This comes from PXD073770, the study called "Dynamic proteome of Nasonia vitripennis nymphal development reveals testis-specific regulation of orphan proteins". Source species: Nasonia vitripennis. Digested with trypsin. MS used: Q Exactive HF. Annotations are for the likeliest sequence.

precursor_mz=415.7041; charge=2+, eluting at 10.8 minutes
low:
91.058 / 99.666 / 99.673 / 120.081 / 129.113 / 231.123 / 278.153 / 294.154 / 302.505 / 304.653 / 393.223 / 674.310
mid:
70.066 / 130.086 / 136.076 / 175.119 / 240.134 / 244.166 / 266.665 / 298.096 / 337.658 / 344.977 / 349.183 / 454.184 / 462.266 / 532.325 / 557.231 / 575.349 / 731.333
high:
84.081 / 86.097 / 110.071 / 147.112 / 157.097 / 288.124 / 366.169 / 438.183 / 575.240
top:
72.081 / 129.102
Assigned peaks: 72.081 -> immonium V | 129.102 -> a2 | 366.169 -> y6 2+ | 84.081 -> immonium K-NH3 | 288.124 -> y4 2+ | 575.240 -> y4 | 110.071 -> immonium H | 438.183 -> y3 | 157.097 -> b2 | 147.112 -> y1 | 337.658 -> y5 2+ | 130.086 -> y1-NH3 | 731.333 -> y6 | 298.096 -> internal HC(+57.02) | 557.231 -> y4-H2O | 454.184 -> internal GVHC(+57.02) | 674.310 -> y5 | 294.154 -> internal GVH | 278.153 -> y2 | 393.223 -> b4
Peptide: VGVHC(+57.02)MK [99%]
Formula: C34H59N11O9S2
Calculated mass: 829.3939 Da
Measured neutral mass: 829.394 Da